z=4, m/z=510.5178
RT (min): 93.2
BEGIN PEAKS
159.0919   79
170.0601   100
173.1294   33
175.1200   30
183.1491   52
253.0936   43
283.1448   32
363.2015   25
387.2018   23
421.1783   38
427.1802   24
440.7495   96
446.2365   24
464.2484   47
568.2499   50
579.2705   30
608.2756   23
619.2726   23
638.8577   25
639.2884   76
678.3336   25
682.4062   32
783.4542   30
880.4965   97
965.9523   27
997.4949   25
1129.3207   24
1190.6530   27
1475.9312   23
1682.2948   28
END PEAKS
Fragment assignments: 682.4062: y5, 783.4542: y6, 880.4965: y7, 440.7495: y7^2+, 1190.6530: y9, 253.0936: b2, 421.1783: b4, 568.2499: b5, 639.2884: b6, 387.2018: internal-PAFA
Assignment: DHPAFAPLYFPTELHRK (99%)
Elemental formula: C97H139N25O24
Calculated mass: 2038.0425 Da
Error: -0.2 ppm
Share of listed intensity explained: 42%
Bond coverage: 8 of 16
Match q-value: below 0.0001
Order not fixed by the main ion series: D1-H2, P3-A4, P7-L8, Y9-F10, E13-K17

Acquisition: The sample was sourced from Mus musculus. The protease here was trypsin. Acquisition: HCD on Orbitrap Exploris 480.